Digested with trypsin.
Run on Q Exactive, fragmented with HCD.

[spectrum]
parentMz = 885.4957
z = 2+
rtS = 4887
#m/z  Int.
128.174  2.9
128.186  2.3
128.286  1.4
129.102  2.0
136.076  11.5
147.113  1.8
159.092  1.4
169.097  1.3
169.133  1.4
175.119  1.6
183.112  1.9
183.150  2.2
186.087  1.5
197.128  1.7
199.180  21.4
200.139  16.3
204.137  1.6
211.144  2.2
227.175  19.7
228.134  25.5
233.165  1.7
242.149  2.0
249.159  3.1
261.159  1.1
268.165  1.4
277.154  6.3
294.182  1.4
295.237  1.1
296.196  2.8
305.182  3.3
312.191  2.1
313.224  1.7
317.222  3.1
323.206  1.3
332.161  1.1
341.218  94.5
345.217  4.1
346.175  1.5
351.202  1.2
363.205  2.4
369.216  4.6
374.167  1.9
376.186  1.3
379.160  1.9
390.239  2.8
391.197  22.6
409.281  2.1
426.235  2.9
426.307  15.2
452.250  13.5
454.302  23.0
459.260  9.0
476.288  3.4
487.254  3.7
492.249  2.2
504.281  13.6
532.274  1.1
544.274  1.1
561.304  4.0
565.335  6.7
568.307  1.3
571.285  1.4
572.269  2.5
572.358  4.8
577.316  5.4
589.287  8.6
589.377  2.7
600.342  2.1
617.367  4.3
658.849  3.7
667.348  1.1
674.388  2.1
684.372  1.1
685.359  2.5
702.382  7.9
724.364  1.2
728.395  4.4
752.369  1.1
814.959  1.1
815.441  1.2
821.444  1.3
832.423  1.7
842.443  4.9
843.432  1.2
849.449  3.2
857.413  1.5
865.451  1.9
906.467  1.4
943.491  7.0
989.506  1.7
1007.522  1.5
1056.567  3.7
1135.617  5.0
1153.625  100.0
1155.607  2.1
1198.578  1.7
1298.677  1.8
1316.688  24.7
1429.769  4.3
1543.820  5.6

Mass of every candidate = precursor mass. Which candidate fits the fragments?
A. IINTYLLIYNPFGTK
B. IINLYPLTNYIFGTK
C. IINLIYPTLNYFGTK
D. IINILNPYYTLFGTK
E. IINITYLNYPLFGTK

Answer: B
Matched fragment ions of the b and y series: 7 for A, 18 for B, 12 for C, 11 for D and 11 for E.

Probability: 99%
Explained peaks:
  129.102 y1-H2O
  136.076 Y immonium
  147.113 y1
  183.150 int. PL-CO
  199.180 a2
  200.139 int. IN-CO
  211.144 int. PL
  227.175 b2
  228.134 int. IN
  233.165 int. IF-CO
  249.159 int. LY-CO
  261.159 int. IF
  277.154 int. LY
  294.182 int. PLT-H2O
  305.182 y3
  312.191 int. PLT
  313.224 a3
  323.206 b3-H2O
  341.218 b3
  379.160 int. TNY
  391.197 int. NLY
  426.235 int. PLTN
  426.307 a4
  452.250 y4
  454.302 b4
  504.281 int. INLY
  565.335 y5
  568.307 y10-H2O++
  577.316 y10++
  600.342 b5-NH3
  617.367 b5
  658.849 y11++
  702.382 int. PLTNYI
  728.395 y6
  842.443 y7
  943.491 y8
  1056.567 y9
  1135.617 y10-H2O
  1153.625 y10
  1298.677 y11-H2O
  1316.688 y11
  1429.769 y12
  1543.820 y13